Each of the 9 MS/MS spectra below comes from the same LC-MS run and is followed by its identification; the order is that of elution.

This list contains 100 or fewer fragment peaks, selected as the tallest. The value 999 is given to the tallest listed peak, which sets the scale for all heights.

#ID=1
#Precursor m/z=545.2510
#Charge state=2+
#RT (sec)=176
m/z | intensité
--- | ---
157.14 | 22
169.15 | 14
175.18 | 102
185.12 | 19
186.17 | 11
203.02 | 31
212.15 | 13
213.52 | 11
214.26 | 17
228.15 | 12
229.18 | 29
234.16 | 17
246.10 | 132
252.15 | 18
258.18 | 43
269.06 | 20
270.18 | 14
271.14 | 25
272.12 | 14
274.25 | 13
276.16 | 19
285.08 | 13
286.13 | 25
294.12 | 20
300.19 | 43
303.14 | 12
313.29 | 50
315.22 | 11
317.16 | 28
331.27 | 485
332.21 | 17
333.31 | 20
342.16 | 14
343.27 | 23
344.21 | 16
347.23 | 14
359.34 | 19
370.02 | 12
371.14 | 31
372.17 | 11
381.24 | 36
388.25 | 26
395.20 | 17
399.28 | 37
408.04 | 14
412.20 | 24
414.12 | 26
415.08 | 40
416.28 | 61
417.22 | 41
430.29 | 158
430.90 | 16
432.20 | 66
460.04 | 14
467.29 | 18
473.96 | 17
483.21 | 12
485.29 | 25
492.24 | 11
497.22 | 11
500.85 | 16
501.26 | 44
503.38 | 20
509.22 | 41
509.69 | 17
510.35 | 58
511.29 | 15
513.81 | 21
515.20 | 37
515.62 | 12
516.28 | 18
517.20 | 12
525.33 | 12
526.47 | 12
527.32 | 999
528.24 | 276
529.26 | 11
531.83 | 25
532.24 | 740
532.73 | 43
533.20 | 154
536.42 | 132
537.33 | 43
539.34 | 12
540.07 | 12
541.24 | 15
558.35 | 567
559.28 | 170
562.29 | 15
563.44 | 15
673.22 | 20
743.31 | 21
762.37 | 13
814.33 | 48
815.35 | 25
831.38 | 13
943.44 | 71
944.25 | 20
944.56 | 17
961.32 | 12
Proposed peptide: RMEDPNAEK (99%)
Formula: C43H72N14O17S
Share of listed intensity explained: 33%
Organism: Prymnesium parvum
Precursor neutral mass: 1088.487 Da
Order not fixed by the main ion series: R1-E3, P5-N6
Annotated peaks: 258.18 y(2)-H2O, 271.14 b(2)-NH3, 399.28 b(3)-H2O, 417.22 b(3), 515.20 b(4)-NH3, 532.24 b(4), 536.42 prec-H2O++, 558.35 y(5), 559.28 y(5) M+1, 743.31 b(6), 814.33 b(7), 815.35 b(7) M+1, 943.44 b(8), 944.25 b(8) M+1

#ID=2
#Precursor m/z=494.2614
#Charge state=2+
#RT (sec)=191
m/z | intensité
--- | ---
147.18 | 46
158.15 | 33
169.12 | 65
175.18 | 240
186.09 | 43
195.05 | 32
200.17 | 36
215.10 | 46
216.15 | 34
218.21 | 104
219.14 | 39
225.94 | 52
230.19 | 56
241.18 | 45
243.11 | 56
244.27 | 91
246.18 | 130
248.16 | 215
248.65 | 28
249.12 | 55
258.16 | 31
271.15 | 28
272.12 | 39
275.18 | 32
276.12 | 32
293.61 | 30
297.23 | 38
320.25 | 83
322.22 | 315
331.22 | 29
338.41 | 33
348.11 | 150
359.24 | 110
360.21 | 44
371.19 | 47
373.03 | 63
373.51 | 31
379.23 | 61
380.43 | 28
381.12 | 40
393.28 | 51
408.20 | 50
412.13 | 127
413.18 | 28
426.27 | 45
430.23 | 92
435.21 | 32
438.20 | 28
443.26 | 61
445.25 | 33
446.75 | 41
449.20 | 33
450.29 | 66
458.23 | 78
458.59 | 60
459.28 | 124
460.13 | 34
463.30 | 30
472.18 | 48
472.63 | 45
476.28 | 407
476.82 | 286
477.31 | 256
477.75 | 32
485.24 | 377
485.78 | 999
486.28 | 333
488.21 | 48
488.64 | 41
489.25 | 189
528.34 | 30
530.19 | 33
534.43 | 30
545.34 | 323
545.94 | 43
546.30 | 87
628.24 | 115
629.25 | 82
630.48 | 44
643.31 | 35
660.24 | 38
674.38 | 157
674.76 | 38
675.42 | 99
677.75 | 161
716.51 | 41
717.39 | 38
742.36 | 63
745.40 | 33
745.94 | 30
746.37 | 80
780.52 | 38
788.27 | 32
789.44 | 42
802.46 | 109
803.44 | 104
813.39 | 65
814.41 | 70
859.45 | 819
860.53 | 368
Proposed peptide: KGQEGELAR (99%)
Formula: C40H70N14O15
Share of listed intensity explained: 31%
Organism: Prymnesium parvum
Precursor neutral mass: 986.508 Da
Order not fixed by the main ion series: G5-E6
Annotated peaks: 169.12 b(2)-NH3, 175.18 y(1), 186.09 b(2), 246.18 y(2), 297.23 b(3)-NH3, 359.24 y(3), 426.27 b(4)-NH3, 430.23 y(8)++, 443.26 b(4), 485.24 prec-H2O++, 528.34 y(5)-NH3, 545.34 y(5), 674.38 y(6), 742.36 b(7), 802.46 y(7), 813.39 b(8), 859.45 y(8), 860.53 y(8) M+1

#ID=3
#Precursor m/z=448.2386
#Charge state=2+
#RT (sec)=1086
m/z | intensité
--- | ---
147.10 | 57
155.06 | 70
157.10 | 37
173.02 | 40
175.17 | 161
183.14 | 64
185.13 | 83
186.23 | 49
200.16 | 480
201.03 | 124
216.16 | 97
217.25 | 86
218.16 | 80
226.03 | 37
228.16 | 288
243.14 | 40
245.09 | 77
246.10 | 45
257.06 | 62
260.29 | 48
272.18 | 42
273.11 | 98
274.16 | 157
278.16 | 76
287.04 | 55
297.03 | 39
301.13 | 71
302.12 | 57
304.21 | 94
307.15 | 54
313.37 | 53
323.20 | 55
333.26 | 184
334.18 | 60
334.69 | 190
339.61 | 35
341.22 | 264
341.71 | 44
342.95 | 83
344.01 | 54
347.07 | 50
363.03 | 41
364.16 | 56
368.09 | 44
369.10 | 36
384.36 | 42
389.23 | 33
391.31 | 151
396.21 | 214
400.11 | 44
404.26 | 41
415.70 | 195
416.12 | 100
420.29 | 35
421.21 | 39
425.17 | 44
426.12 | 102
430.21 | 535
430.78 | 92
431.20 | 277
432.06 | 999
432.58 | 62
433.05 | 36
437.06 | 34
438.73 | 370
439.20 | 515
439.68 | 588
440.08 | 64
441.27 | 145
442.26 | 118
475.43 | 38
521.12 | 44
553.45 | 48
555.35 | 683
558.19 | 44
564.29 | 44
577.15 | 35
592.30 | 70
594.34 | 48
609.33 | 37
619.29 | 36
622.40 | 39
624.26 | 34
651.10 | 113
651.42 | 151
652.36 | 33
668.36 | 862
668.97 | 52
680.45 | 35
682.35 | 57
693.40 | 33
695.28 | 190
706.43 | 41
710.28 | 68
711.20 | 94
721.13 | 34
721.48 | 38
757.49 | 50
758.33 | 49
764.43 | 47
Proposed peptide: NLLNHER (99%)
Formula: C37H62N14O12
Share of listed intensity explained: 34%
Organism: Prymnesium parvum
Precursor neutral mass: 894.463 Da
Order not fixed by the main ion series: none
Annotated peaks: 157.10 y(1)-H2O, 175.17 y(1), 200.16 a(2), 228.16 b(2), 304.21 y(2), 323.20 b(3)-H2O, 334.69 y(5)++, 341.22 b(3), 391.31 y(6)++, 439.68 prec-H2O++, 441.27 y(3), 555.35 y(4), 592.30 b(5), 668.36 y(5), 721.48 b(6), 764.43 y(6)-NH3

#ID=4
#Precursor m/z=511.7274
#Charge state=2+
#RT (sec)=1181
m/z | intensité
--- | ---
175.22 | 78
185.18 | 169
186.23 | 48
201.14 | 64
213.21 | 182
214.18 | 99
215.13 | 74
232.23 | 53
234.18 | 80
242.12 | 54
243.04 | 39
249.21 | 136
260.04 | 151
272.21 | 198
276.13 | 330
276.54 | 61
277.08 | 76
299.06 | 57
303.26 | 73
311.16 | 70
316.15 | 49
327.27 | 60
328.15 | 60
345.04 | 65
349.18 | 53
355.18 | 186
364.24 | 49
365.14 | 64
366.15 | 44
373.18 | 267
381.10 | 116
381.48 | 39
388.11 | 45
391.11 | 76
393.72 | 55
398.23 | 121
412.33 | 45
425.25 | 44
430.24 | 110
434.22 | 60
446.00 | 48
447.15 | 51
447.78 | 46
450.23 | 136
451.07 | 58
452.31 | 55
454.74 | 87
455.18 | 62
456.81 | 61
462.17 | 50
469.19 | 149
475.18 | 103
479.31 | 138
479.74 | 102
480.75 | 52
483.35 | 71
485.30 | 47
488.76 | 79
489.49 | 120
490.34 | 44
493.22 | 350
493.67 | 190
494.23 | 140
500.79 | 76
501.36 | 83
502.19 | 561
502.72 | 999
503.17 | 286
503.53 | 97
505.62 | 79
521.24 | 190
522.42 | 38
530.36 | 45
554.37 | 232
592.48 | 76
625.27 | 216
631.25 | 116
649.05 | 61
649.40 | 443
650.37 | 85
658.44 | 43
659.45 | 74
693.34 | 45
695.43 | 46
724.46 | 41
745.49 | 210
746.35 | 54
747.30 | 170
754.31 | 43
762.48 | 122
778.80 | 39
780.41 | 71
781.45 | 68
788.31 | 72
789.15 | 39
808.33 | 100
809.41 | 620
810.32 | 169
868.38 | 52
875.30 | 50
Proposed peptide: GPNEAYDTR (99%)
Formula: C42H63N13O17
Share of listed intensity explained: 24%
Organism: Prymnesium parvum
Precursor neutral mass: 1021.440 Da
Order not fixed by the main ion series: G1-P2
Annotated peaks: 175.22 y(1), 276.13 y(2), 373.18 y(3)-H2O, 381.10 b(4)-NH3, 391.11 y(3), 398.23 b(4), 469.19 b(5), 502.72 prec-H2O++, 554.37 y(4), 625.27 y(5), 747.30 b(7), 754.31 y(6), 868.38 y(7)

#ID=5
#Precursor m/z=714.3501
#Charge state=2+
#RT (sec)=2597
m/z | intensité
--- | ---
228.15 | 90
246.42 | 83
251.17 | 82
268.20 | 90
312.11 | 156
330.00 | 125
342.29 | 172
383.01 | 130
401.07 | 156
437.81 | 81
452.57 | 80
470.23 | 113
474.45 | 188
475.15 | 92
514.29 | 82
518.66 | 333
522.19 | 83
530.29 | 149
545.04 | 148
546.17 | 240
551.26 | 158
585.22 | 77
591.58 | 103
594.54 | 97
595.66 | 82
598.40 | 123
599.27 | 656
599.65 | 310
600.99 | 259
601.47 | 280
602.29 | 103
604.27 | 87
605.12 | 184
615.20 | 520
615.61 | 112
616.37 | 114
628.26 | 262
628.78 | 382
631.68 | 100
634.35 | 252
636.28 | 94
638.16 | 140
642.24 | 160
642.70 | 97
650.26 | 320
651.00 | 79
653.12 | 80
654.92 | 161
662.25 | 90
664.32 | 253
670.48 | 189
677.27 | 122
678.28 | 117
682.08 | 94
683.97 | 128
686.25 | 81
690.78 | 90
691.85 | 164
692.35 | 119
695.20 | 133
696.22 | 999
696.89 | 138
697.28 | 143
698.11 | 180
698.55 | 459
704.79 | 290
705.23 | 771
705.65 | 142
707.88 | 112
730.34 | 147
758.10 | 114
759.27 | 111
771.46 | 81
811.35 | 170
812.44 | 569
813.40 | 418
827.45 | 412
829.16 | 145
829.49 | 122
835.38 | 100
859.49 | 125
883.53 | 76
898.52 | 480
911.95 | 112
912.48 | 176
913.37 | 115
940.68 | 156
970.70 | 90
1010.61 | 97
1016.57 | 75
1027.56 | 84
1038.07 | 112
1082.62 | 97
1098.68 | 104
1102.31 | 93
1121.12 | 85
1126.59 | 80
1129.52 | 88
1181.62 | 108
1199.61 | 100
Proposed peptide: EAEAEAEVPAAAAAK (99%)
Formula: C60H98N16O24
Share of listed intensity explained: 25%
Organism: Prymnesium parvum
Precursor neutral mass: 1426.686 Da
Order not fixed by the main ion series: A2-E3, P9-K15
Annotated peaks: 312.11 b(3)-H2O, 330.00 b(3), 342.29 y(4)-H2O, 401.07 b(4), 530.29 b(5), 599.27 y(7), 650.26 y(14)++, 698.55 y(8), 705.23 prec-H2O++, 730.34 b(7), 811.35 b(8)-H2O, 827.45 y(9), 829.49 b(8), 898.52 y(10), 1027.56 y(11), 1098.68 y(12)

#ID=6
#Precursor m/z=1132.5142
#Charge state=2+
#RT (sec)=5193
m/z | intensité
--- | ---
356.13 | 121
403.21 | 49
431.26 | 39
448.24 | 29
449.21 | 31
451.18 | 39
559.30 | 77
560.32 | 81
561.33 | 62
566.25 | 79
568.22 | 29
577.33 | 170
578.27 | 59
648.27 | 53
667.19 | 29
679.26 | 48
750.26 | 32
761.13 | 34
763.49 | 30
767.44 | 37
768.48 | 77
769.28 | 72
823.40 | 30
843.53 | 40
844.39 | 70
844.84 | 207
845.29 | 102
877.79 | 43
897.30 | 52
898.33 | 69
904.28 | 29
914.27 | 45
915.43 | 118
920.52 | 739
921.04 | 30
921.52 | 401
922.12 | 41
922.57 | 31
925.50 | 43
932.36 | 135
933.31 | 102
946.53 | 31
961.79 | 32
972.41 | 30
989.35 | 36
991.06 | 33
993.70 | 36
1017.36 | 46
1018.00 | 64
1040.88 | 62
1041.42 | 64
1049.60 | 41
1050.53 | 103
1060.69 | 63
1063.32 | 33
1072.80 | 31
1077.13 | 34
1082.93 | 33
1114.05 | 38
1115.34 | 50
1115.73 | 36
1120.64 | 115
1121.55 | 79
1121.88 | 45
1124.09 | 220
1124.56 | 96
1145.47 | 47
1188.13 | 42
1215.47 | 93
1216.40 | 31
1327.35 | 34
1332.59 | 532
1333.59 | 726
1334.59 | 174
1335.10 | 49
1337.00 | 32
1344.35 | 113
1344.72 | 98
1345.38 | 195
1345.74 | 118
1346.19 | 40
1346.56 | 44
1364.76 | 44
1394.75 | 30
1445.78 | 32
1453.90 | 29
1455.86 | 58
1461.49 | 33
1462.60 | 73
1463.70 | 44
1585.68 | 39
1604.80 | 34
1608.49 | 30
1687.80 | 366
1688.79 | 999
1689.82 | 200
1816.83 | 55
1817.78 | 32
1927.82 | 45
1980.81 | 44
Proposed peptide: QGVYEPEEPDAEPGSIDIYR (99%)
Formula: C99H146N24O37
Share of listed intensity explained: 37%
Organism: Prymnesium parvum
Precursor neutral mass: 2263.014 Da
Order not fixed by the main ion series: Q1-Y4, P6-E8, P9-D10, G14-S15, I18-R20
Annotated peaks: 431.26 b(4)-NH3, 448.24 b(4), 451.18 y(3), 559.30 b(5)-H2O, 560.32 b(5)-NH3, 566.25 y(4), 577.33 b(5), 578.27 b(5) M+1, 679.26 y(5), 823.40 y(7), 844.84 y(15)++, 904.28 a(8), 914.27 b(8)-H2O, 915.43 b(8)-NH3, 920.52 y(8), 932.36 b(8), 933.31 b(8) M+1, 1049.60 y(9), 1120.64 y(10), 1121.55 y(10) M+1, 1215.47 b(11), 1216.40 b(11) M+1, 1332.59 y(12), 1344.35 b(12), 1585.68 b(15), 1687.80 y(15), 1816.83 y(16), 1817.78 y(16) M+1

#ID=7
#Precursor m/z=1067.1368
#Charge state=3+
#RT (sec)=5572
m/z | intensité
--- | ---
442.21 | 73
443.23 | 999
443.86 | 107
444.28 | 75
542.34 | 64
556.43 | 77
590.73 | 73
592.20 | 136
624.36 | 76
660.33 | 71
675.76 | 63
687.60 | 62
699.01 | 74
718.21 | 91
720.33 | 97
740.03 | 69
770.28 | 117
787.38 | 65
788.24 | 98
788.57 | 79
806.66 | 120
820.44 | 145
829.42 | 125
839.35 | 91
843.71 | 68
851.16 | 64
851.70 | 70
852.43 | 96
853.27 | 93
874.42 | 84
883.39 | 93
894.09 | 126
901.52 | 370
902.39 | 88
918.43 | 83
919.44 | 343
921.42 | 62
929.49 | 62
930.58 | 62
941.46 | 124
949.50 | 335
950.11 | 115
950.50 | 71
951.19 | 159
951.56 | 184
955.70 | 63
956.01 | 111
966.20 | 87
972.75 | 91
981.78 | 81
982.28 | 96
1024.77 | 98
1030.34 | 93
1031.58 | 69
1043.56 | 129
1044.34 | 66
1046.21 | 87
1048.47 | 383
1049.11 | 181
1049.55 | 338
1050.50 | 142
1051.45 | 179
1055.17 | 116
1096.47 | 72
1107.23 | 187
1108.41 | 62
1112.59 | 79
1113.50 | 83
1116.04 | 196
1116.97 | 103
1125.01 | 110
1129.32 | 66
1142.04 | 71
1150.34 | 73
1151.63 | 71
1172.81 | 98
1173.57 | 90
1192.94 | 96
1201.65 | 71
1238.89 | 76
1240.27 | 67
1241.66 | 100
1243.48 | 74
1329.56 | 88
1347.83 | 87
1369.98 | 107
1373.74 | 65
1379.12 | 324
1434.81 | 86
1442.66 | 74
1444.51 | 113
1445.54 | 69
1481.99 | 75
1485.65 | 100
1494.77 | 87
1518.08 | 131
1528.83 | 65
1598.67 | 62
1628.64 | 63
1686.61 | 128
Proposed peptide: GEETLKEPDGGWWDADDGPDVTDTAVPGNR (90%)
Formula: C136H199N37O53
Share of listed intensity explained: 26%
Organism: Prymnesium parvum
Precursor neutral mass: 3198.389 Da
Order not fixed by the main ion series: T4-E7, P8-G11, D14-A15, D17-G18, P19-V21, T24-A25, P27-R30
Annotated peaks: 443.23 y(4), 542.34 y(5), 770.28 b(7)-NH3, 787.38 b(7), 829.42 y(8), 894.09 b(16)++, 930.58 y(9), 951.19 y(18)++, 1048.47 y(29)+++, 1096.47 b(11)-NH3, 1113.50 b(11), 1241.66 y(12), 1243.48 b(23)++, 1329.56 b(25)++, 1379.12 b(26)++, 1442.66 y(27)++, 1485.65 b(13), 1528.83 y(15)

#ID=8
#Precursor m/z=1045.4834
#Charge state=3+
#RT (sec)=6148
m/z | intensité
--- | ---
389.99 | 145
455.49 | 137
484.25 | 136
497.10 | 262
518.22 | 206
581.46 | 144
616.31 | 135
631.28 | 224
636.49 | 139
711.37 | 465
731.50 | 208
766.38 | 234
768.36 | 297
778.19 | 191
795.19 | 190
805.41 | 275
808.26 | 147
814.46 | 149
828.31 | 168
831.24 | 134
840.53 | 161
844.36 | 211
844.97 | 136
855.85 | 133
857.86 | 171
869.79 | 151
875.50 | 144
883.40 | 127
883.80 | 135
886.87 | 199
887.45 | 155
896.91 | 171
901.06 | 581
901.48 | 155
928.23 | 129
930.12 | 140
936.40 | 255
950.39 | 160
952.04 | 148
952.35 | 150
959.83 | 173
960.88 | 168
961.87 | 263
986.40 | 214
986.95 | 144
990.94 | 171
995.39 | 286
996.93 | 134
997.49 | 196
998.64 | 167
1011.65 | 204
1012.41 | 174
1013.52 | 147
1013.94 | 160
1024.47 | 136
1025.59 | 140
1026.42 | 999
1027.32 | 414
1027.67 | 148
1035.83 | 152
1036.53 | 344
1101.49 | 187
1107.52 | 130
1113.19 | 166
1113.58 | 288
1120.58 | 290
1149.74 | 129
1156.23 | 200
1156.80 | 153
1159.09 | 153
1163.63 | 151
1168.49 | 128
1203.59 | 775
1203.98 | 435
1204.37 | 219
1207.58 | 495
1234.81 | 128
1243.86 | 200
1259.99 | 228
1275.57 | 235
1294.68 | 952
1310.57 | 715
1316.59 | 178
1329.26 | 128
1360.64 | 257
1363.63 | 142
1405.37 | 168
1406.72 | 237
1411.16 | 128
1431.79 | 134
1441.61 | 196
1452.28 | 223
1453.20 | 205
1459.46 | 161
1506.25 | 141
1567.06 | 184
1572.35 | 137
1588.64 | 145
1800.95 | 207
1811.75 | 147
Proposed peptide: GTAGEVTLGFDDAKPYVDGQSPYFGC[Carbamidomethyl]VAGR (90%)
Formula: C138H204N36O46S
Share of listed intensity explained: 26%
Organism: Prymnesium parvum
Precursor neutral mass: 3133.428 Da
Order not fixed by the main ion series: G1-V6, G9-F10, A13-K14, P15-Q20, P22-Y23, F24-A28, G29-R30
Annotated peaks: 616.31 b(7), 711.37 b(8)-H2O, 766.38 y(7), 768.36 b(9)-H2O, 886.87 y(16)++, 986.40 y(18)++, 1011.65 b(20)++, 1026.42 y(9), 1027.32 y(9) M+1, 1101.49 y(20)++, 1113.58 y(10), 1163.63 b(12), 1203.59 y(22)++, 1259.99 y(23)++, 1310.57 y(24)++, 1452.28 b(28)++

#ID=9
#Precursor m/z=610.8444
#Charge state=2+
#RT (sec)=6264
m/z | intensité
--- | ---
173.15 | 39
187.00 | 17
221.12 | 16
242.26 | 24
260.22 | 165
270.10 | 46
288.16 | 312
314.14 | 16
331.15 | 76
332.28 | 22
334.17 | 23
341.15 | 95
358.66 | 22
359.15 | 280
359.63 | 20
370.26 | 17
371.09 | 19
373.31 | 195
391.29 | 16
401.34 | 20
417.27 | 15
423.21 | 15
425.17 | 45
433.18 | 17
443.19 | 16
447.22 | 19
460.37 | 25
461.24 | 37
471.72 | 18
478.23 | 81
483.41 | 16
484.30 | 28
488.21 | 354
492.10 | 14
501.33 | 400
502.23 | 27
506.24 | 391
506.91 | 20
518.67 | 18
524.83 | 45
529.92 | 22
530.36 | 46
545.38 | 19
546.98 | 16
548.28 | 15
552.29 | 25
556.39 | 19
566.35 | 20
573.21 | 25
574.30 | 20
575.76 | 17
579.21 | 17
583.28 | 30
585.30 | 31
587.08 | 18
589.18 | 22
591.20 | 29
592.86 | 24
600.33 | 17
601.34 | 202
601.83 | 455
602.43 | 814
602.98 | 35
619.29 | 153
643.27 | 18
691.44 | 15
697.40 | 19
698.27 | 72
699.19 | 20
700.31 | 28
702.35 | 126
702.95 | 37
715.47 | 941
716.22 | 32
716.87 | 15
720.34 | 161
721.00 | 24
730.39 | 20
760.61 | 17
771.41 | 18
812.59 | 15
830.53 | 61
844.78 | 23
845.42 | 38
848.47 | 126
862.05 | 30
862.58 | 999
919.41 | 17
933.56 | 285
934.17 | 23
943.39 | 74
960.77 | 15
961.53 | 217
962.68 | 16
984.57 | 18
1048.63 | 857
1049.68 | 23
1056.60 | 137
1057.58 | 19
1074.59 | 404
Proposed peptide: TADAFLTQILK (99%)
Formula: C56H93N13O17
Share of listed intensity explained: 85%
Organism: Prymnesium parvum
Precursor neutral mass: 1219.674 Da
Order not fixed by the main ion series: T1-A2
Annotated peaks: 173.15 b(2), 242.26 y(2)-H2O, 260.22 y(2), 270.10 b(3)-H2O, 288.16 b(3), 331.15 a(4), 341.15 b(4)-H2O, 359.15 b(4), 373.31 y(3), 478.23 a(5), 484.30 y(4)-NH3, 488.21 b(5)-H2O, 501.33 y(4), 502.23 y(4) M+1, 506.24 b(5), 524.83 y(9)++, 585.30 y(5)-NH3, 601.34 b(6)-H2O, 601.83 prec-H2O++, 602.43 y(5), 619.29 b(6), 702.35 b(7)-H2O, 715.47 y(6), 720.34 b(7), 830.53 b(8)-H2O, 848.47 b(8), 862.58 y(7), 933.56 y(8), 961.53 b(9), 962.68 b(9) M+1, 1048.63 y(9), 1049.68 y(9) M+1, 1056.60 b(10)-H2O, 1074.59 b(10)

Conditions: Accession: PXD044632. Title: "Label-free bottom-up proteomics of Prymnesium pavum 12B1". The sample derives from Prymnesium parvum. Conditions of this sample: strain: 12B1; material: lyophilized cell pellet; extract: tryptic peptides (urea/SDS lysate). Digested with trypsin. Acquisition: CID on Orbitrap Fusion. Fragment m/z values are accurate only to about 0.5.